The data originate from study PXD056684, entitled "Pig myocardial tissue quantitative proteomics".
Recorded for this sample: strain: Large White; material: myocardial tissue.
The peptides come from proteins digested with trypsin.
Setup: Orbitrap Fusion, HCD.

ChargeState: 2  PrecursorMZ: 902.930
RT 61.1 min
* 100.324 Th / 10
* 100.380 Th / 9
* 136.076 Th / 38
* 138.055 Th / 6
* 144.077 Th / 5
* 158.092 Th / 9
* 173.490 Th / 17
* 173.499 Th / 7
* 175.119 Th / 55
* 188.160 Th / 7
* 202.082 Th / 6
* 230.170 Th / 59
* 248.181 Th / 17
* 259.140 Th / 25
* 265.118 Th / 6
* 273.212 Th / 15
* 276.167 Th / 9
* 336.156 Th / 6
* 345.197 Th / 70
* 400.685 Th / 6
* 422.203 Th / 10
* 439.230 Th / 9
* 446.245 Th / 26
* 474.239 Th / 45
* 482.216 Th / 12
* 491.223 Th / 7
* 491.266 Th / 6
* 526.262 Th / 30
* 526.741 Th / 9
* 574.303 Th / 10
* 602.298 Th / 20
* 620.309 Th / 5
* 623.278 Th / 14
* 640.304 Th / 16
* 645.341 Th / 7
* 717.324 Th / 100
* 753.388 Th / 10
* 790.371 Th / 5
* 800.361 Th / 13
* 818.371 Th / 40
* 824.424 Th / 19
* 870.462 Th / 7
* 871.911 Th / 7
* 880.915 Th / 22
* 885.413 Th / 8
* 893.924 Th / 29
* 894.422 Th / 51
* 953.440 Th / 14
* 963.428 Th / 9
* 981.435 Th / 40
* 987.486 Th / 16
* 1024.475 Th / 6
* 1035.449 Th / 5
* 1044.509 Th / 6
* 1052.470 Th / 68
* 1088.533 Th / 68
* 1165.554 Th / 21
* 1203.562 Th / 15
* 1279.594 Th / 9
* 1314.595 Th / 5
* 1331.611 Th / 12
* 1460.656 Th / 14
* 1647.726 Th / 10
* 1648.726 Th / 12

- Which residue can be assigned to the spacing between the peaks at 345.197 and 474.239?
  For a gap of 129.042, the match is glutamate (E), with residue mass 129.043.

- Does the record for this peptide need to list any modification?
  Affirmative: a TMT 6/10/11-plex tag on the N-terminus.

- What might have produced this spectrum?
  [+229.1629]-DEQDTYAINSYTR
Probability correct: 0.99
Lower-ranked matches: nothing close

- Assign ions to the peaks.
  175.119: y1+, 276.167: y2+, 439.230: y3+, 526.262: y4+, 640.304: y5+, 753.388: y6+, 824.424: y7+, 987.486: y8+, 1088.533: y9+, 1203.562: y10+, 1331.611: y11+, 1460.656: y12+, 345.197: b1+, 474.239: b2+, 602.298: b3+, 717.324: b4+, 818.371: b5+, 981.435: b6+, 1052.470: b7+, 1165.554: b8+, 1279.594: b9+, 158.092: y1-NH3+, 259.140: y2-NH3+, 422.203: y3-NH3+, 623.278: y5-NH3+, 1314.595: y11-NH3+, 800.361: b5-H2O+, 963.428: b6-H2O+, 1035.449: b7-NH3+, 446.245: a2+, 574.303: a3+, 790.371: a5+, 953.440: a6+, 1024.475: a7+, 893.924: p-H2O++, 894.422: p-NH3++, 202.082: internal NS, 265.118: internal TY, 336.156: internal TYA, 136.076: imm(Y), 230.170: cleaved tag

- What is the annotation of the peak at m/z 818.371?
  The signal at m/z 818.371 corresponds to b5+, namely the first 5 residues (DEQDT), charge 1+.

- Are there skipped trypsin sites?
  Missed cleavages: none.